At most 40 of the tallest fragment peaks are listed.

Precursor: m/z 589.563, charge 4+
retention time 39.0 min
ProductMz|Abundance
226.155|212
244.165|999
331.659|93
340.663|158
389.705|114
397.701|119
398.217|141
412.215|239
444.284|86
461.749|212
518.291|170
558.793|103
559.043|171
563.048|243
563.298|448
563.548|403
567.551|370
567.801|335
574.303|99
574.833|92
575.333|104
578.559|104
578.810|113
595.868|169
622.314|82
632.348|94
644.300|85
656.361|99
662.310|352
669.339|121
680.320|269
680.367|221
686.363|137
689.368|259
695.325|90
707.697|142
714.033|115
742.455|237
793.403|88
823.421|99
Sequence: KPAFNQHVLLDTTPLPDSIPK and an aluminium ion in place of three protons (+23.958 Da), position not fixed by the fragments (0.90)
Taxon: Chaetomium thermophilum
Peak assignments:
- y2, 244.165
- y6-H2O, 662.310
- y6, 680.320
- b7++, 412.215
- b2, 226.155
- b8++, 461.749
- b9++, 518.291
- y6++, 340.663
- b6, 686.363
- b6-NH3, 669.339
- b10++ iso1, 575.333
- b7, 823.421
- b11++, 632.348
- y6-H2O++, 331.659
- b10++, 574.833
- internal-PAFNQH, 695.325
- y7, 793.403
- y4, 444.284

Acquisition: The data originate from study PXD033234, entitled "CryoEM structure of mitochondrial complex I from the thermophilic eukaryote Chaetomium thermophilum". Species: Thermochaetoides thermophila. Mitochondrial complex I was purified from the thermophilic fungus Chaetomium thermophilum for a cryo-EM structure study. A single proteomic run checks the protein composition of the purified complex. Conditions of this sample: material: purified mitochondrial complex I. The protease here was trypsin. Fragment spectra were generated by HCD and measured on Orbitrap Fusion Lumos.